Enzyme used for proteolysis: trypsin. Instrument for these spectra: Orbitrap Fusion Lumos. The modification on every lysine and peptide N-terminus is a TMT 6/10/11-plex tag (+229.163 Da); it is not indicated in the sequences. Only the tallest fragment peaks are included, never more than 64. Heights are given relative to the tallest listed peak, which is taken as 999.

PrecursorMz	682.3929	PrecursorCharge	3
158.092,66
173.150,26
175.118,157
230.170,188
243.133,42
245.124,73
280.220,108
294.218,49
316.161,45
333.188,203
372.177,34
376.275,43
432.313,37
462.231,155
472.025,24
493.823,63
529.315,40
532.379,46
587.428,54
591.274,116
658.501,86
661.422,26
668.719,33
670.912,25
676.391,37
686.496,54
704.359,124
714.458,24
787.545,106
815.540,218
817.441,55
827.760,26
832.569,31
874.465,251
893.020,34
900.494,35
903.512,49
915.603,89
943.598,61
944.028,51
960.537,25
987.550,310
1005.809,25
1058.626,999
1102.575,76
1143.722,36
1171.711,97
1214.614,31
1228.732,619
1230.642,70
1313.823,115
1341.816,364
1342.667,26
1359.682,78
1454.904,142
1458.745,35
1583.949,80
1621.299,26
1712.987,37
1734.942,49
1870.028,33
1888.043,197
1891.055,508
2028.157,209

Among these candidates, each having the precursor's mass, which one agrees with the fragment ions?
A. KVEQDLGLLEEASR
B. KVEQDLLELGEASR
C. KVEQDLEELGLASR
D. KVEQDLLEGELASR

Option A. Per candidate, the matched b and y ions number 24 for A, 18 for B, 16 for C and 16 for D.

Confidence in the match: 0.99
Explained peaks: 175.118: y1; 333.188: y3; 462.231: y4; 591.274: y5; 704.359: y6; 817.441: y7; 874.465: y8; 987.550: y9; 1102.575: y10; 1230.642: y11; 1359.682: y12; 1458.745: y13; 587.428: b1; 294.218: b1^2; 686.496: b2; 815.540: b3; 943.598: b4; 1058.626: b5; 1171.711: b6; 1228.732: b7; 1341.816: b8; 1454.904: b9; 1583.949: b10; 1712.987: b11; 158.092: y1-NH3; 245.124: y2-NH3; 316.161: y3-NH3; 658.501: a2; 787.545: a3; 915.603: a4; 1143.722: a6; 1313.823: a8; 676.391: p-H2O^3; 243.133: internal LE; 372.177: internal LEE; 230.170: intact tag